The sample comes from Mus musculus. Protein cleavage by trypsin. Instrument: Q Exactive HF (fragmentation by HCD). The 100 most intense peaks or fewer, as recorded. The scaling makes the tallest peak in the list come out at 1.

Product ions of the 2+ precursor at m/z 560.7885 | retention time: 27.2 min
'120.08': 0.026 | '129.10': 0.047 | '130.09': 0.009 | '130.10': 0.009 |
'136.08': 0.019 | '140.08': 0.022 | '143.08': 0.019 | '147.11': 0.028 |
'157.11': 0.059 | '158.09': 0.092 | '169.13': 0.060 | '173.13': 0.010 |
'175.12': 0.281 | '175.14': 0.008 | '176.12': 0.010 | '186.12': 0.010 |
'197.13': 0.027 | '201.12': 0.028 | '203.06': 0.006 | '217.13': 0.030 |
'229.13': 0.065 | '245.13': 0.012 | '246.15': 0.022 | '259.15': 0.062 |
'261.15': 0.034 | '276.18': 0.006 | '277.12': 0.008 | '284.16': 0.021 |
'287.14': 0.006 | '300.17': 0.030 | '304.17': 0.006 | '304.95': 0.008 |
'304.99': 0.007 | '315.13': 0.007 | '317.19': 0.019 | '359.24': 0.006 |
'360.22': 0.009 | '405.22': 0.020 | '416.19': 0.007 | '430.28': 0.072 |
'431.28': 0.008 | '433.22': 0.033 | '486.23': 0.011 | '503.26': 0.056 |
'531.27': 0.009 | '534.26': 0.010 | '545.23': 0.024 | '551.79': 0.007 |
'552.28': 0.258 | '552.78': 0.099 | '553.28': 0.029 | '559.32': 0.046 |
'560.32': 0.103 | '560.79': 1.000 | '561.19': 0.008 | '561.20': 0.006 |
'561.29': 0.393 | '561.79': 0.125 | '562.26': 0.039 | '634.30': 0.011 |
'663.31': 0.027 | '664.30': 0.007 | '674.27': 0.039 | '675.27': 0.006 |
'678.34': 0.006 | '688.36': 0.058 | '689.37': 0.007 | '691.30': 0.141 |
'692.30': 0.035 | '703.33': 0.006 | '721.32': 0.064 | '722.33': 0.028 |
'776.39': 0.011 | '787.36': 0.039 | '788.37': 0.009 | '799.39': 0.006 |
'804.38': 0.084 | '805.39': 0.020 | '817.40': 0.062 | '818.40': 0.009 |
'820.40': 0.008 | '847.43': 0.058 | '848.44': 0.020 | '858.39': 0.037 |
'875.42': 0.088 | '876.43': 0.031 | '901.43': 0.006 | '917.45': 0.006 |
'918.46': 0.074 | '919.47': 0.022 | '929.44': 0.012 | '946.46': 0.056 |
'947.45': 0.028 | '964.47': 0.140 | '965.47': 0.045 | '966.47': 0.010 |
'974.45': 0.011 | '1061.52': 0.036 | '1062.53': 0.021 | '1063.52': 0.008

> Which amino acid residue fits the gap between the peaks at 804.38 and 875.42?
A gap of 71.04 fits alanine (A), residue mass 71.04.

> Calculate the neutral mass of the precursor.
A neutral mass of 1119.562 Da follows from (m/z − 1.00728) × 2.

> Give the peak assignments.
175.12: y1 +R
246.15: y2 +A
317.19: y3 +A
430.28: y4 +L
688.36: y6 +EE
817.40: y7 +E
964.47: y8 +F
304.17: b2 +RF
433.22: b3 +E
691.30: b5 +EE
804.38: b6 +L
875.42: b7 +A
946.46: b8 +A
157.11: y1-H2O
158.09: y1-NH3
229.13: y2-NH3
300.17: y3-NH3
799.39: y7-H2O
287.14: b2-NH3
416.19: b3-NH3
545.23: b4-NH3
674.27: b5-NH3
787.36: b6-NH3
858.39: b7-NH3
929.44: b8-NH3
276.18: a2
405.22: a3
663.31: a5
776.39: a6
847.43: a7
918.46: a8
551.79: precursor-H2O 2+
552.28: precursor-NH3 2+
560.79: precursor 2+
143.08: AA internal
277.12: FE internal
120.08: imm(F)
176.12: y1 M+1
431.28: y4 M+1
552.78: precursor-NH3 2+ M+1
553.28: precursor-NH3 2+ M+2
561.29: precursor 2+ M+1
561.79: precursor 2+ M+2
689.37: y6 M+1
692.30: b5 M+1
788.37: b6-NH3 M+1
805.39: b6 M+1
818.40: y7 M+1
876.43: b7 M+1
919.47: a8 M+1
947.45: b8 M+1
965.47: y8 M+1
966.47: y8 M+2

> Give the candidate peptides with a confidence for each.
RFEEELAAR (99%)

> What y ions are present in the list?
y1, y2, y3, y4, y6, y7 and y8.

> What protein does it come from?
Nucleobindin-1 (Nucb1, Q02819), residues 348 to 356.

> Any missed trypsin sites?
1, located after R1.

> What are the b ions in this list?
b2, b3, b5, b6, b7 and b8.